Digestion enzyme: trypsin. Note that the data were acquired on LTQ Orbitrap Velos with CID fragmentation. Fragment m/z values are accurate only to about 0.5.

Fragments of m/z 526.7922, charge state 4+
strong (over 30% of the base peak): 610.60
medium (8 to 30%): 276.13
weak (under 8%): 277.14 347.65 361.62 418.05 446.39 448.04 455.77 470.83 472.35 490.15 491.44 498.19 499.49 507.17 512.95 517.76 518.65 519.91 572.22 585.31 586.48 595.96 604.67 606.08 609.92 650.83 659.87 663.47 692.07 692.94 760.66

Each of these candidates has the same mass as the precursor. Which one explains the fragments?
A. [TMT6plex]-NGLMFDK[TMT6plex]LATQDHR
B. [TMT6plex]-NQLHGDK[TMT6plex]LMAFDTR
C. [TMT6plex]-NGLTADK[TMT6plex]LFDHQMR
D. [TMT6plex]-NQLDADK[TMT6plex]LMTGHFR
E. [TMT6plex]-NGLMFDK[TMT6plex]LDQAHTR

B = [TMT6plex]-NQLHGDK[TMT6plex]LMAFDTR. The matched b and y ions number 0 for A, 15 for B, 0 for C, 5 for D and 2 for E.

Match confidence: very strong
Peaks accounted for:
276.13  y2 +TR
692.07  y10^2
760.66  y11^2 +H
585.31  b3 +[TMT6plex]-NQL
499.49  b9^3
610.60  b12^3 +AFD
586.48  b3 M+1